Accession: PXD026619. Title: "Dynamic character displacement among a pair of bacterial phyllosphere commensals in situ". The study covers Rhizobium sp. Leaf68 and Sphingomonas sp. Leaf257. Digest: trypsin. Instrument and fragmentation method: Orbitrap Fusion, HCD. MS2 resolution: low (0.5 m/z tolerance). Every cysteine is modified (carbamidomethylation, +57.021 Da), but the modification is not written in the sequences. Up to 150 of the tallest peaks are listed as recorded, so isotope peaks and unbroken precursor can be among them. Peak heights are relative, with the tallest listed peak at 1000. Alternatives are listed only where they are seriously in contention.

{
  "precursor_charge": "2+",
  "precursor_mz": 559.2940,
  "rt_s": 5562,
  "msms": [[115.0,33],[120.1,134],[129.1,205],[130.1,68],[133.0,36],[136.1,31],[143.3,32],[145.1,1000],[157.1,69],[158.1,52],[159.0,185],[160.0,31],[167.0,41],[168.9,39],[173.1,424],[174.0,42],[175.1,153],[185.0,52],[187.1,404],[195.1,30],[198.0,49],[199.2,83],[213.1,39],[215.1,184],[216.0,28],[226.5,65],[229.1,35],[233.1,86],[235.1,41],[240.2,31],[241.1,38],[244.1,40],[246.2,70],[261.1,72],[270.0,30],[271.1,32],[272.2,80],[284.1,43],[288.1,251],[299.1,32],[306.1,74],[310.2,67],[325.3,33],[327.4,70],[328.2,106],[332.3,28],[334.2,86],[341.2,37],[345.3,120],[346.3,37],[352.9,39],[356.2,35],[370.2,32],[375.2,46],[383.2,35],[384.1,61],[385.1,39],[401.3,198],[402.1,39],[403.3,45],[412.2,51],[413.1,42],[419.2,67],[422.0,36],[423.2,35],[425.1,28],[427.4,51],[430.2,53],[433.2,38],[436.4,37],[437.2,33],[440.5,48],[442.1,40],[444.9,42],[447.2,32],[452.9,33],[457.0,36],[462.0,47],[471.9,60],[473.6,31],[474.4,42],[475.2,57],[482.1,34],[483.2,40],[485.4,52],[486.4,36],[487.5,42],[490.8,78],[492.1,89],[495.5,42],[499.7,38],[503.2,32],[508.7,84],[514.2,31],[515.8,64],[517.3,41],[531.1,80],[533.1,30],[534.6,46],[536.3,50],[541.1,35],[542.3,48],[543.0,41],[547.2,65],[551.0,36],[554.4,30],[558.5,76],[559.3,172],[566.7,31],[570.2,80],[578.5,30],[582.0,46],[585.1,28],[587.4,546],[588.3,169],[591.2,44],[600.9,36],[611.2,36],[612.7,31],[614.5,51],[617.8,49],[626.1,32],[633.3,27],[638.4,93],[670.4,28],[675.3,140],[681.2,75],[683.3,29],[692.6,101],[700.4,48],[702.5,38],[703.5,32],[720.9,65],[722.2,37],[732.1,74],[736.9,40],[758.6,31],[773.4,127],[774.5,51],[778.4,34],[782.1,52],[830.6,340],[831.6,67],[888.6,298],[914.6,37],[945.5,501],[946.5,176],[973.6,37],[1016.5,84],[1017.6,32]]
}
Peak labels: 145.1 -> a2, 159.0 -> imm W, 173.1 -> b2, 175.1 -> y1, 288.1 -> b3 or y2, 345.3 -> b4, 401.3 -> y3, 402.1 -> y3 isotope, 508.7 -> y8 2+, 531.1 -> b5, 587.4 -> y4, 588.3 -> y4 isotope, 773.4 -> y5, 774.5 -> y5 isotope, 830.6 -> y6, 831.6 -> y6 isotope, 945.5 -> y7, 946.5 -> y7 isotope, 1016.5 -> y8, 1017.6 -> y8 isotope
Proposed peptide: TADGWWLLR
Probability: 99%
Modifications: none; Precursor mass error: +1.6 ppm; Intensity explained: 39%